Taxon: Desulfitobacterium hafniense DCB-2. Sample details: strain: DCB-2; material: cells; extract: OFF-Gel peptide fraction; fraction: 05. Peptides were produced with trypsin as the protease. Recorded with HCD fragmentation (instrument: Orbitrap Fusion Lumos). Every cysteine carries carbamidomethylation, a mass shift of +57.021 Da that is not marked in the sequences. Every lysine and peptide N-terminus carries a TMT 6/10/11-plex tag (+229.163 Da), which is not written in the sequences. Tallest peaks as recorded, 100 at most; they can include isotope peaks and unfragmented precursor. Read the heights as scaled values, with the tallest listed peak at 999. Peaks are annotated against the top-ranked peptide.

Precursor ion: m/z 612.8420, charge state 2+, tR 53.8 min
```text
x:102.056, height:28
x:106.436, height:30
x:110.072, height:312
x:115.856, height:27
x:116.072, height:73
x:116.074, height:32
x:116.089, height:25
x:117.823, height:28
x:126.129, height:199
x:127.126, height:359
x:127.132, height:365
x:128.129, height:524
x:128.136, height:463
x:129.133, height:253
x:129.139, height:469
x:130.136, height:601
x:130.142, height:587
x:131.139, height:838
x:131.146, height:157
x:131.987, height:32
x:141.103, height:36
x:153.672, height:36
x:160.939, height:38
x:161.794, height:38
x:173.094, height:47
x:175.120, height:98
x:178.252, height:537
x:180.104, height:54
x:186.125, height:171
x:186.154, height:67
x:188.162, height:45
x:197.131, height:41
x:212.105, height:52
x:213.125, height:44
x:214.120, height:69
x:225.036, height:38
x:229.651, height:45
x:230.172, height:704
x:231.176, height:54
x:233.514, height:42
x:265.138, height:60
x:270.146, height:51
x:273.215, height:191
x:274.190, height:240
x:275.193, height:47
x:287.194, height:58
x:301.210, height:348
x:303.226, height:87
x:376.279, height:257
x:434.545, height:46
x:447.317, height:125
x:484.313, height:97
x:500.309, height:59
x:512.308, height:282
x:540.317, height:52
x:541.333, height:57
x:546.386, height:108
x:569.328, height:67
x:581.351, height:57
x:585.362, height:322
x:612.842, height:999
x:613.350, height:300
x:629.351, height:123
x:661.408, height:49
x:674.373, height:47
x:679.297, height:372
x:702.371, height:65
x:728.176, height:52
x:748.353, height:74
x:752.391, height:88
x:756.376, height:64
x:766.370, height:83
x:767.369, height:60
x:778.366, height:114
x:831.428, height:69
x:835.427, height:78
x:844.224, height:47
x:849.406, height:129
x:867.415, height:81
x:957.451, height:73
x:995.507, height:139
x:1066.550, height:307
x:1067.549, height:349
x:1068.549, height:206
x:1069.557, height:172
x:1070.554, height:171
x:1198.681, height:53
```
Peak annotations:
376.279: y1
447.317: y2
546.386: y3
661.408: y4
287.194: b1
679.297: b4
778.366: b5
849.406: b6
612.842: p(2+)
230.172: whole tag
126.129: reporter
127.126: reporter
127.132: reporter
128.129: reporter
128.136: reporter
129.133: reporter
129.139: reporter
130.136: reporter
130.142: reporter
131.139: reporter
131.146: reporter
231.176: whole tag+i
Match: GNM[Dioxidation]DVAK [90%]
Modified residues: dioxidation on M3 | Monoisotopic mass: 1223.6586 Da | Error: +8.9 ppm | Bond coverage: 5 of 6 | From protein: Tryptophanase (tnaA, Q24Q61) | Protein positions: 163-169 | Species: Desulfitobacterium hafniense